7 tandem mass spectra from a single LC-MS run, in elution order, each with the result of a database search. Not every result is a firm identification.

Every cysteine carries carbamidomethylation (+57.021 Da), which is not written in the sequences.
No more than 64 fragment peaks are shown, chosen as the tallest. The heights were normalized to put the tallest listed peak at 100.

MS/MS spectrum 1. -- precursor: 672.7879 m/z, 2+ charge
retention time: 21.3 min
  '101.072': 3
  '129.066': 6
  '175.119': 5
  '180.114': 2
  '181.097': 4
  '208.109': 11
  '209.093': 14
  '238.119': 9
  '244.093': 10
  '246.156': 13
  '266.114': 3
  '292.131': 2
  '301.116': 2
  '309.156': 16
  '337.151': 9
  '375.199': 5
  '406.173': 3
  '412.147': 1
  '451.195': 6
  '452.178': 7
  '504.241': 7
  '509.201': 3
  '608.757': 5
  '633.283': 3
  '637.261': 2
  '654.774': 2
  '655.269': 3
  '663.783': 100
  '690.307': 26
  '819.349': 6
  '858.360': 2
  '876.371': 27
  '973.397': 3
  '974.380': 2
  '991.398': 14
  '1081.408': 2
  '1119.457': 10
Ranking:
1. QPGAN(+0.98)GEGEEEAR [firm]
PTMs: deamidation on N5 | Formula: C52H81N17O25
Fragment assignments:
precursor-H2O++: 663.783
y(8)+: 876.371
y(6)+: 690.307
y(9)+: 991.398
b(2)-NH3+: 209.093
y(2)+: 246.156
b(2)-H2O+: 208.109
int. GAN(+0.98): 244.093
y(11)+: 1119.457
b(4)-NH3+: 337.151
b(5)-NH3+: 452.178
y(4)+: 504.241
y(7)+: 819.349
int. GA: 129.066
b(5)-H2O+: 451.195
y(1)+: 175.119
y(12)++: 608.757
y(3)+: 375.199
b(3)-NH3+: 266.114
y(5)+: 633.283
b(6)-NH3+: 509.201
a(1)+: 101.072
b(7)+: 655.269
b(11)-H2O+: 1081.408
y(9)-NH3+: 974.380
int. GAN(+0.98)G: 301.116
y(8)-H2O+: 858.360
b(7)-H2O+: 637.261

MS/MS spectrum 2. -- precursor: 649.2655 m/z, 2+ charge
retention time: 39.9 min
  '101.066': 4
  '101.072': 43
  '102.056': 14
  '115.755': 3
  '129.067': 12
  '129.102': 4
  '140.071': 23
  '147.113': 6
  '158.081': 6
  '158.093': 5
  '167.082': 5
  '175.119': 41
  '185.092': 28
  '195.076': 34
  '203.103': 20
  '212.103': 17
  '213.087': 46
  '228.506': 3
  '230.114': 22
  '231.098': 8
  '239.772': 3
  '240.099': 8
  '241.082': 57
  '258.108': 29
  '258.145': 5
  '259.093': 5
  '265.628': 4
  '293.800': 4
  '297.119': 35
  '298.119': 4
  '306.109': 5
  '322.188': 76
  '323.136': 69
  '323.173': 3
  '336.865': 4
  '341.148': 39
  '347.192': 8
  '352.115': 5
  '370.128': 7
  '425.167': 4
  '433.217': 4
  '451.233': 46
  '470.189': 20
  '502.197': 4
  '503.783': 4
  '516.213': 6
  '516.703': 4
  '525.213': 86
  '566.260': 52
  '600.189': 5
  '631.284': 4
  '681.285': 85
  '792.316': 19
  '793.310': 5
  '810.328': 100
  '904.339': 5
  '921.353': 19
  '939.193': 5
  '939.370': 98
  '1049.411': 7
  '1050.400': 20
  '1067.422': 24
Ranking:
1. ETQEEN(+0.98)DEFR [firm]
PTMs: deamidation on N6 | Formula: C52H76N14O25
Fragment assignments:
y(6)+: 810.328
y(7)+: 939.370
y(8)-H2O++: 525.213
y(5)+: 681.285
y(2)+: 322.188
int. EE-H2O: 241.082
y(4)+: 566.260
b(2)-H2O+: 213.087
y(3)+: 451.233
Imm-Q: 101.072
y(1)+: 175.119
y(5)++: 341.148
int. QE: 258.108
y(8)+: 1067.422
int. TQ: 230.114
y(8)-NH3+: 1050.400
a(2)+: 203.103
y(7)++: 470.189
y(7)-H2O+: 921.353
y(6)-H2O+: 792.316
int. TQ-H2O: 212.103
a(1)+: 102.056
int. QE-H2O: 240.099
b(2)+: 231.098
y(8)-H2O+: 1049.411
y(1)-NH3+: 158.093
int. EE: 259.093
y(3)-H2O+: 433.217

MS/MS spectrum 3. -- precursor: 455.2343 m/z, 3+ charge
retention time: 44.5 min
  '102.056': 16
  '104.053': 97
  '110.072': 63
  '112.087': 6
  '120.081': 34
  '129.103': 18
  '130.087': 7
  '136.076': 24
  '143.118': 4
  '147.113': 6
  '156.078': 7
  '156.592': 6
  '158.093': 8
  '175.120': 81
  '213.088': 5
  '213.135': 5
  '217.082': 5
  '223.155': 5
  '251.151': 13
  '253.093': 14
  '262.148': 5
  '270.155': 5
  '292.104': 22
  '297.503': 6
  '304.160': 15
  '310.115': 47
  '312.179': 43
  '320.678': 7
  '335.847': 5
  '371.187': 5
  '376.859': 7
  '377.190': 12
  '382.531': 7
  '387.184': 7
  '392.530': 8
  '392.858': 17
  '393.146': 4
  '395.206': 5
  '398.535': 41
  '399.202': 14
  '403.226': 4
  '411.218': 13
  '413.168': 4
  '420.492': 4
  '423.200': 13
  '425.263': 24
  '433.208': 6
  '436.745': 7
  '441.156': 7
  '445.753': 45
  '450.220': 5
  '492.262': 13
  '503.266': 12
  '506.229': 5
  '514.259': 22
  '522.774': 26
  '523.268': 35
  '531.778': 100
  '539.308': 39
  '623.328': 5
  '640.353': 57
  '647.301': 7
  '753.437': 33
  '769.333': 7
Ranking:
1. (+42.01)-KMGDHLTNLHR [fair]
2. K(+42.01)MGDHLTNLHR [speculative]
Fragment assignments, assuming the first:
y(9)++: 531.778
Imm-M: 104.053
y(1)+: 175.120
Imm-H: 110.072
y(5)+: 640.353
int. GDH: 310.115
y(7)++: 445.753
y(2)+: 312.179
y(10)+++: 398.535
y(4)+: 539.308
y(9)-NH3++: 523.268
y(6)+: 753.437
y(9)-H2O++: 522.774
y(3)+: 425.263
int. DH: 253.093
int. GDHL: 423.200
int. HL: 251.151
y(8)++: 503.266
y(1)-NH3+: 158.093
y(7)-H2O++: 436.745
y(5)++: 320.678
int. MGDH: 441.156
Imm-R-NH3: 112.087
y(2)++: 156.592
y(4)++: 270.155
int. HL-CO: 223.155
y(5)-NH3+: 623.328
y(8)+++: 335.847
y(3)++: 213.135
a(1)+: 143.118

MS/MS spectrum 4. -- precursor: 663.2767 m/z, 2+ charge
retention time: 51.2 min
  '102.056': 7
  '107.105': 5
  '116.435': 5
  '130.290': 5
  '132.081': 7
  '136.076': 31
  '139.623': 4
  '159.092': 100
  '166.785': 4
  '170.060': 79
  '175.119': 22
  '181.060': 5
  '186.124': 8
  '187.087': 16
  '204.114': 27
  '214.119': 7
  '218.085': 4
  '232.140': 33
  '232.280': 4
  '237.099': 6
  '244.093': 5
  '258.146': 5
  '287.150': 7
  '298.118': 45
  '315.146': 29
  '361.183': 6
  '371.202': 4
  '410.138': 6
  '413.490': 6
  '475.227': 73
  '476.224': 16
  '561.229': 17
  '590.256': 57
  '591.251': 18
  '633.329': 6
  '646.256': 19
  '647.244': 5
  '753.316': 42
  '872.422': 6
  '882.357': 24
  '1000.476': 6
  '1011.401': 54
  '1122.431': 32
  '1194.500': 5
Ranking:
1. WQEEYN(+0.98)GGEGR [firm]
PTMs: deamidation on N6 | Formula: C56H76N16O22
Fragment assignments:
Imm-W: 159.092
y(5)+: 475.227
y(6)+: 590.256
y(9)+: 1011.401
b(2)-NH3+: 298.118
y(7)+: 753.316
y(2)+: 232.140
y(10)-NH3+: 1122.431
Imm-Y: 136.076
b(2)+: 315.146
y(8)+: 882.357
y(1)+: 175.119
y(10)-H2O++: 561.229
Imm-E: 102.056
a(2)+: 287.150
y(3)+: 361.183
int. GGE: 244.093

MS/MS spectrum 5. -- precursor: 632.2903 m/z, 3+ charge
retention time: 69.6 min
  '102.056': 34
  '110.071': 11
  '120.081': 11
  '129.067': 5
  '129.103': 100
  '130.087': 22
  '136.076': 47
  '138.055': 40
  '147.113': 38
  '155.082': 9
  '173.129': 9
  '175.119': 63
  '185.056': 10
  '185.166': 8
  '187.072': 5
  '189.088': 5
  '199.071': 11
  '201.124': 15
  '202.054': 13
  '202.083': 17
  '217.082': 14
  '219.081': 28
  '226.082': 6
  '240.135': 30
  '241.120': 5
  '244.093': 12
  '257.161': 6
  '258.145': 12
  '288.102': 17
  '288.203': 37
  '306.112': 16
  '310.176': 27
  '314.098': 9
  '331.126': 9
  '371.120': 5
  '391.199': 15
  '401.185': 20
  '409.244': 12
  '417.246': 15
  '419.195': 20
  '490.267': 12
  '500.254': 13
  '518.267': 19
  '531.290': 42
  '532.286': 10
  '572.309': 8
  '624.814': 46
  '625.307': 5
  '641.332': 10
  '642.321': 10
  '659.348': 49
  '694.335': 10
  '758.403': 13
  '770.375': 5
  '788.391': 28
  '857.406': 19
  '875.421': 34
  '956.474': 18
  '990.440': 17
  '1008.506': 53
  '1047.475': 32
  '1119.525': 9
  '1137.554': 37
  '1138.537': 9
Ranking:
1. AM(+15.99)SLVSNEGDSEQNEIR [firm]
PTMs: oxidation on M2 | Formula: C74H123N23O33S
Fragment assignments:
y(1)+: 175.119
y(5)+: 659.348
y(4)+: 531.290
y(2)+: 288.203
y(7)+: 875.421
Imm-E: 102.056
y(9)+: 1047.475
b(2)+: 219.081
y(6)+: 788.391
b(4)-H2O+: 401.185
b(4)+: 419.195
y(7)-H2O+: 857.406
b(5)+: 518.267
b(3)-H2O+: 288.102
b(3)+: 306.112
a(4)+: 391.199
y(3)+: 417.246
b(5)-H2O+: 500.254
a(5)+: 490.267
y(5)-NH3+: 642.321
y(5)-H2O+: 641.332
b(2)-CH4SO+: 155.082
int. SNE: 331.126
y(6)-H2O+: 770.375

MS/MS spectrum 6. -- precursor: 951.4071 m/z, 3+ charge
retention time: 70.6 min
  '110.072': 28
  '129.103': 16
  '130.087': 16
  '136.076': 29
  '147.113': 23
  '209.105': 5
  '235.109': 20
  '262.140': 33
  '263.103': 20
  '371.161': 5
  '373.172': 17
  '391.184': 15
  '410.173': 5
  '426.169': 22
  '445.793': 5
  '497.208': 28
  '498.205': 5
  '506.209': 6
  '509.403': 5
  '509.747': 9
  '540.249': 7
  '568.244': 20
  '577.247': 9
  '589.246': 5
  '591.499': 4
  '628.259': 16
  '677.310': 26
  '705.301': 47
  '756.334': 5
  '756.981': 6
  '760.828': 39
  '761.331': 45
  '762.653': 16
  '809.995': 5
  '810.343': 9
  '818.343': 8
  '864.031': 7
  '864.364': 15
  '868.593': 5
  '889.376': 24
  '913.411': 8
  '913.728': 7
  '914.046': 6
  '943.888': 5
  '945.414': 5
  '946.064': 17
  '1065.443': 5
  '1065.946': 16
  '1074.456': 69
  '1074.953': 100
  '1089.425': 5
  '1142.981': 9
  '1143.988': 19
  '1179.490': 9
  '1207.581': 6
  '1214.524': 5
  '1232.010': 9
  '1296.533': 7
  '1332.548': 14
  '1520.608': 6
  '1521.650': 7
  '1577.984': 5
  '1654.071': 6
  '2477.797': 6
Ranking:
1. DFYAAHPSADAAN(+0.98)GSNEDRGEVADEDK [firm]
PTMs: deamidation on N13 | Formula: C117H170N34O50
Fragment assignments:
y(21)++ 13C: 1074.953
y(21)++: 1074.456
b(6)+: 705.301
y(14)++ 13C: 761.331
y(14)++: 760.828
y(2)+: 262.140
Imm-Y: 136.076
Imm-H: 110.072
b(4)+: 497.208
a(6)+: 677.310
b(8)+: 889.376
y(1)+: 147.113
b(3)+: 426.169
b(5)+: 568.244
b(2)+: 263.103
a(2)+: 235.109
y(3)-H2O+: 373.172
y(1)-NH3+: 130.087
y(21)-NH3++: 1065.946
y(1)-H2O+: 129.103
y(3)+: 391.184
b(13)+: 1332.548
y(5)+: 577.247
y(9)++: 509.747
y(22)++: 1142.981
y(15)++: 818.343
a(5)+: 540.249
y(4)+: 506.209
y(21)-H2O++: 1065.443
int. AH: 209.105

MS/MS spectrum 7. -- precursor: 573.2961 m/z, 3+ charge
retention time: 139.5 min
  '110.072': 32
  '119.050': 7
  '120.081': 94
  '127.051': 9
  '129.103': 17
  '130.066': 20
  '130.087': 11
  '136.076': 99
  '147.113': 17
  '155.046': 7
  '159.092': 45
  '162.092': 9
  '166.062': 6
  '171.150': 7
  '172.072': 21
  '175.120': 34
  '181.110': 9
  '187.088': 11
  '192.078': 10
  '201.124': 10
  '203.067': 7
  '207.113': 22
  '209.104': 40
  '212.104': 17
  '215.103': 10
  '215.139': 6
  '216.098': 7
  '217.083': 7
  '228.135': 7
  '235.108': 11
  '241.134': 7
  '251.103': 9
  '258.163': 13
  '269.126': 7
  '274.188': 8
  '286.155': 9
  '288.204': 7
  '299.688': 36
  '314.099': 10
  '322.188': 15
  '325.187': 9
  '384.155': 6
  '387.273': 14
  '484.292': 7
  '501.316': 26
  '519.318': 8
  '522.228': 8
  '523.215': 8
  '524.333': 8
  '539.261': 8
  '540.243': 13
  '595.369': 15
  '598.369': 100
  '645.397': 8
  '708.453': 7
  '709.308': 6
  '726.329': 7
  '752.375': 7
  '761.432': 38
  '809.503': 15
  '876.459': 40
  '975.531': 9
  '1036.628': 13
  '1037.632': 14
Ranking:
1. GNANTVWVDYPNIVR [firm]
PTMs: none | Formula: C77H116N22O23
Fragment assignments:
y(5)+: 598.369
Imm-Y: 136.076
Imm-W: 159.092
y(7)+: 876.459
y(6)+: 761.432
y(5)++: 299.688
y(1)+: 175.120
y(4)+: 501.316
b(2)+: 172.072
int. PN: 212.104
y(3)+: 387.273
int. VW-CO: 258.163
b(6)-NH3+: 540.243
int. VD: 215.103
int. TV: 201.124
int. PNI: 325.187
int. VW: 286.155
y(8)+: 975.531
y(2)+: 274.188
b(6)-H2O+: 539.261
b(2)-NH3+: 155.046
b(7)-NH3+: 726.329
int. NI: 228.135
y(4)-NH3+: 484.292
int. NT: 216.098

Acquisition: The sample derives from Homo sapiens. Experimental condition: method: Q Exactive, LC-MS/MS. The protease used was trypsin. The experiment used HCD for fragmentation.